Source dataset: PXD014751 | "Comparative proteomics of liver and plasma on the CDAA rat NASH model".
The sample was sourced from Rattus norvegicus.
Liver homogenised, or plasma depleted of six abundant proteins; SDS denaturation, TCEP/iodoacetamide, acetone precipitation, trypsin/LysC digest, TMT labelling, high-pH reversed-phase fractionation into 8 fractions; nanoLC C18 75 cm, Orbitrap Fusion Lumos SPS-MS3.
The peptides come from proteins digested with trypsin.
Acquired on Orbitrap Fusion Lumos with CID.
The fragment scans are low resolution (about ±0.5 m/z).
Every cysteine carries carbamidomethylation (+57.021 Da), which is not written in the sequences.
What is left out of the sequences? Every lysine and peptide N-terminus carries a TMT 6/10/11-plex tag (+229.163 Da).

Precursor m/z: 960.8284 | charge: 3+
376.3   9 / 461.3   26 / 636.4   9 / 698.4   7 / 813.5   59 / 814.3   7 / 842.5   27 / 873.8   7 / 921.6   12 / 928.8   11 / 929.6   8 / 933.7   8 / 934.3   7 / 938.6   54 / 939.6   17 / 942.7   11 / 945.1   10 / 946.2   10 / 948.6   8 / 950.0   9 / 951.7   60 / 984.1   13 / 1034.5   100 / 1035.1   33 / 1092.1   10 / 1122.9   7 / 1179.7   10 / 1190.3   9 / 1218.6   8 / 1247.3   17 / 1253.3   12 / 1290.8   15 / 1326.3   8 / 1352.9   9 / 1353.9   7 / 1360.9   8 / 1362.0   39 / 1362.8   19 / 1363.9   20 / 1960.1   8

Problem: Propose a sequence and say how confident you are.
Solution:
* ASGGPVDTGPEYQQEVDRELFK - almost certain

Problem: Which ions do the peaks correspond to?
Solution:
y1 376.3
y5^2+ 461.3
y3 636.4
b6 698.4
b7 813.5
b7 13C 814.3
y11^2+ 842.5
b15^2+ 873.8
y5 921.6
y14^2+ 984.1
y15^2+ 1034.5
y16^2+ 1092.1
b19^2+ 1122.9
b20^2+ or b11-18 1179.7
y18^2+ 1190.3
y19^2+ 1218.6
y20^2+ 1247.3
b21^2+ 1253.3
y21^2+ 1290.8
b17 1960.1

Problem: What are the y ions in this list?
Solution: y1, y3, y5, y11, y14, y15, y16, y18, y19, y20 and y21.

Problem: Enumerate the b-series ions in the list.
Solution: b6, b7, b15, b17, b19 and b21.

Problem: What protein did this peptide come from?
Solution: ATP synthase peripheral stalk subunit F6, mitochondrial (Atp5pf, P21571), residues 56 to 77.